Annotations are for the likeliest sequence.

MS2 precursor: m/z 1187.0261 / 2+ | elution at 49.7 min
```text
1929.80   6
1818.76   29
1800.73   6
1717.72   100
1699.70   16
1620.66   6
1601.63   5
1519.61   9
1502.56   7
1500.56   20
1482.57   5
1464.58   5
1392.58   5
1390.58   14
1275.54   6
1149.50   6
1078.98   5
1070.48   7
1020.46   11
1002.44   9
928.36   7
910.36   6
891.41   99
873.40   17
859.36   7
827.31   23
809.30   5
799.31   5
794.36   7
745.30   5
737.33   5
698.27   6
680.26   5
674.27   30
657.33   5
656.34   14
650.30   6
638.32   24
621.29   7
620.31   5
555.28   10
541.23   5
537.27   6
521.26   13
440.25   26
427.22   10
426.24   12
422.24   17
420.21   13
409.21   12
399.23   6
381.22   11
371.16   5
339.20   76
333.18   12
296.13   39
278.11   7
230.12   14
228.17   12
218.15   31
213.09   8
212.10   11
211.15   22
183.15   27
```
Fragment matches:
218.15  y2 +AK
333.18  y3 +D
420.21  y4 +S
521.26  y5 +T
650.30  y6 +E
737.33  y7 +S
794.36  y8 +G
891.41  y9 +P
1020.46  y10 +E
1149.50  y11 +E
1275.54  y13 +GS[Dehydrated]
1519.61  y15 +ED
1620.66  y16 +T
1717.72  y17 +P
859.36  y17++
1818.76  y18 +T
1078.98  y21++ +PLQ
427.22  b4
555.28  b5 +Q
873.40  y9-H2O
1002.44  y10-H2O
1699.70  y17-H2O
1929.80  y19-NH3
1070.48  y21-NH3++
296.13  b3-H2O
409.21  b4-H2O
537.27  b5-H2O
638.32  b6-H2O
399.23  a4
183.15  int(PL-CO)
211.15  int(PL)
212.10  int(QT-H2O)
230.12  int(QT)
339.20  int(PLQ)
371.16  int(EPGS)
426.24  int(SPLQ)
440.25  int(PLQT)
Likeliest peptide: ESPLQTPTEDGS[Dehydrated]EEPGSETSDAK (about even, 60%); alternatively ESPLQTPTED[Dehydrated]GSEEPGSETSDAK (less likely, 30%); alternatively something else (less likely, 10%)
Precursor neutral mass: 2372.038 Da

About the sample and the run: The biological material was derived from Homo sapiens. The sample: material: postmortem brain; clinical group: progressive supranuclear palsy; treatment: pull-down with T18 anti-misfolded tau antibody. Proteolytic enzyme: trypsin. Acquisition details: instrument Q Exactive, fragmentation HCD.